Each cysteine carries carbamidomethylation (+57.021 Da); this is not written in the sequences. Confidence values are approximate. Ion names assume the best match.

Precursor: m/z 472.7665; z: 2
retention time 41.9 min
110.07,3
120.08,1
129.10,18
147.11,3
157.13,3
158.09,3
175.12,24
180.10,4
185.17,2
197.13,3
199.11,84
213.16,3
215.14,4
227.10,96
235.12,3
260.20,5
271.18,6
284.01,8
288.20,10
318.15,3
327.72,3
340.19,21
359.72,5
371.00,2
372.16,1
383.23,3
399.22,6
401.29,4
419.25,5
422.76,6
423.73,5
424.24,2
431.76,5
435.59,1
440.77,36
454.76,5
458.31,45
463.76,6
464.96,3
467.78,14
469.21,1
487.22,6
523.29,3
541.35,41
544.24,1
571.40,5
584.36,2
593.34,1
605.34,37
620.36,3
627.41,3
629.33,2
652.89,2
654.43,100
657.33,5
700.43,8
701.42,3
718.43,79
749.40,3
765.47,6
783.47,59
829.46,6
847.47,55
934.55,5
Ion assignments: 158.09 (y1-NH3); 175.12 (y1); 199.11 (a2); 227.10 (b2); 271.18 (y2-NH3); 288.20 (y2); 318.15 (int LM[Oxidation]G); 327.72 (y6-CH4SO(2+)); 340.19 (b3); 359.72 (y6(2+)); 401.29 (y3); 424.24 (y7(2+)); 440.77 (p-CH4SO(2+)); 458.31 (y4); 463.76 (p-H2O(2+)); 469.21 (b4-H2O); 487.22 (b4); 541.35 (y5-CH4SO); 544.24 (b5); 605.34 (y5); 629.33 (a6); 654.43 (y6-CH4SO); 657.33 (b6); 718.43 (y6); 783.47 (y7-CH4SO); 829.46 (y7-H2O); 847.47 (y7)
Proposed peptide: PELM[Oxidation]GLIR (0.99)
Matched intensity: 82% | Backbone bonds with an ion: 7 of 7 | Observed mass: 943.518 Da | Stretches of unproven order: none

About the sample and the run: This one is from Homo sapiens. Protease for the digest: trypsin. Ions fragmented via HCD.